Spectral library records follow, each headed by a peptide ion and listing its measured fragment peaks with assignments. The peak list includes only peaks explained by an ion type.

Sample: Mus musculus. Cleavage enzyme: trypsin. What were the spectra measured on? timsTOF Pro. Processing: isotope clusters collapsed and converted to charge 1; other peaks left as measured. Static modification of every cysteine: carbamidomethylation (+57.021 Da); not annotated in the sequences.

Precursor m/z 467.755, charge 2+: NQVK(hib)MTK
226.0793 ... 0.03 b2-NH3+
243.1081 ... 0.08 b2+
248.1619 ... 0.05 y2+
342.1783 ... 0.03 b3+
379.2021 ... 0.12 y3+
539.2756 ... 0.02 b4-NH3+
556.3093 ... 0.06 b4+
575.3234 ... 0.06 y4-H2O+
593.3331 ... 0.61 y4+
669.3453 ... 0.01 b5-H2O+
675.3816 ... 0.01 y5-NH3+
687.3460 ... 0.03 b5+
692.4017 ... 0.98 y5+
788.3974 ... 0.01 b6+
802.4500 ... 0.07 y6-H2O+
803.4325 ... 0.05 y6-NH3+
820.4582 ... 0.08 y6+
934.5043 ... 1.00 precursor+
Reliability: 90%